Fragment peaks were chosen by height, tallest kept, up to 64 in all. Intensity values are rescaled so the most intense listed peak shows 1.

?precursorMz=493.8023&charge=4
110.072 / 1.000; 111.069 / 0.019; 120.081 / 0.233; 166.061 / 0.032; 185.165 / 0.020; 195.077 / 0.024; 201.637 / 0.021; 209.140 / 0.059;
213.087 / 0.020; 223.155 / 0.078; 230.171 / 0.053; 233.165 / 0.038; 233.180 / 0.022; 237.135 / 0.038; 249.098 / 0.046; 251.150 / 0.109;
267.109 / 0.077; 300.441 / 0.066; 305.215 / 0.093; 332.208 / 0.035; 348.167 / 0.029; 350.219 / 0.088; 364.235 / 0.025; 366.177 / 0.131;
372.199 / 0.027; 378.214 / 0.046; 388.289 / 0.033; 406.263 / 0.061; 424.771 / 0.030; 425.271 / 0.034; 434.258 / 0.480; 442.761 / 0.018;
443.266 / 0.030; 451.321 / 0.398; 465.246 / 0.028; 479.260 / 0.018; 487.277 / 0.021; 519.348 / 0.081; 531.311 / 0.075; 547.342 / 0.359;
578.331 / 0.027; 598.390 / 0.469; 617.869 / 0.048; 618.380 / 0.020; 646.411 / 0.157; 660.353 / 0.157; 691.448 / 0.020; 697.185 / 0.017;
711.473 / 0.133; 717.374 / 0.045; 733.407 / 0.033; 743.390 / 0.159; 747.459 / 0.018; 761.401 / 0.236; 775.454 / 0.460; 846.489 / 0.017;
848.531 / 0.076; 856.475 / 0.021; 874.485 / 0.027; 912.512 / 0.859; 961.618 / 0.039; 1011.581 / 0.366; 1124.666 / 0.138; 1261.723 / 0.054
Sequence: (tmtpro)-EIVEHVIHLFK(tmtpro)
Match confidence: 99%
Molecular formula: C81[13C]14H152N18[15N]4O22; Mass error: -0.1 ppm; Bonds covered: 10 of 10; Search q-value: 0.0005; Protein: Hydroxylysine kinase (HYKK, A2RU49); Residues: 198-208; Taxon: Homo sapiens
Fragment ions: 110.072 (immonium H); 120.081 (immonium F); 209.140 (internal HV-CO); 223.155 (internal IH-CO); 237.135 (internal HV); 249.098 (internal EH-H2O); 251.150 (internal IH); 267.109 (internal EH); 305.215 (intact tag); 348.167 (internal VEH-H2O); 350.219 (internal HVI); 364.235 (internal IHL); 366.177 (internal VEH); 406.263 (a1); 424.771 (y4(2+)); 434.258 (b1); 451.321 (y1); 465.246 (internal VEHV); 479.260 (internal IVEH); 487.277 (internal HVIH); 519.348 (a2); 547.342 (b2); 598.390 (y2); 646.411 (b3); 711.473 (y3); 747.459 (a4); 775.454 (b4); 848.531 (y4); 912.512 (b5); 961.618 (y5); 1011.581 (b6); 1124.666 (b7); 1261.723 (b8)

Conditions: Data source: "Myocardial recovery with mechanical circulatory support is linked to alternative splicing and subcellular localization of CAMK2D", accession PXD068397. The analysed material came from Homo sapiens. Peptides were produced with trypsin as the protease. Run on Q Exactive HF-X. Multiply charged fragments may be listed at their singly charged m/z, since the data were charge-deconvoluted.